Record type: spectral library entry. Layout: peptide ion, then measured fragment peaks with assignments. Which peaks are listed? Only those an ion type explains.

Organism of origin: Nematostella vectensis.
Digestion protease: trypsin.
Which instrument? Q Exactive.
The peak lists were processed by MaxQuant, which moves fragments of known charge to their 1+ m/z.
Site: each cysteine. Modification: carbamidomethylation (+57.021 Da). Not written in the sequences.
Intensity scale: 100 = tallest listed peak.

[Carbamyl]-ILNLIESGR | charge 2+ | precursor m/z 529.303
84.045: 4 "E-H2O immonium"
86.097: 95 "L/I immonium"
87.056: 5 "N immonium"
129.102: 100 "a1"
157.097: 73 "b1"
175.119: 4 "y1"
199.181: 4 "internal LI-CO"
200.139: 4 "internal LN-CO"
227.173: 3 "internal LI"
228.133: 19 "internal LN"
270.180: 17 "b2"
302.148: 3 "y3-NH3"
319.173: 14 "y3"
341.219: 14 "internal LNL"
384.222: 11 "b3"
430.204: 4 "y4-H2O"
448.215: 28 "y4"
497.305: 3 "b4"
561.298: 48 "y5"
674.383: 14 "y6"
771.396: 5 "y7-NH3"
788.424: 32 "y7"
884.476: 3 "y8-NH3"
901.516: 19 "y8"
P(correct): 90%

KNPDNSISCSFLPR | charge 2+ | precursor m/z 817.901
120.081: 1 "F immonium"
175.119: 5 "y1"
184.107: 1 "internal NP-CO"
185.092: 2 "internal PD-CO"
212.103: 2 "internal NP"
213.087: 6 "internal PD"
225.134: 5 "b2-H2O"
226.119: 21 "b2-NH3"
235.110: 1 "internal SF"
243.145: 18 "b2"
255.145: 3 "y2-NH3"
272.172: 20 "y2"
327.129: 8 "internal NPD"
385.256: 5 "y3"
414.159: 3 "internal PDNS"
455.226: 2 "b4"
552.239: 1 "b10²⁺"
619.356: 3 "y5"
688.327: 2 "y12-NH3²⁺"
779.385: 7 "y6"
866.419: 37 "y7"
979.498: 14 "y8"
1066.530: 9 "y9"
1163.546: 2 "y10-NH3"
1180.586: 14 "y10"
1295.592: 6 "y11"
1374.654: 3 "y12-H2O"
1392.656: 100 "y12"
1506.701: 5 "y13"
1634.793: 100 "precursor"
P(correct): 99%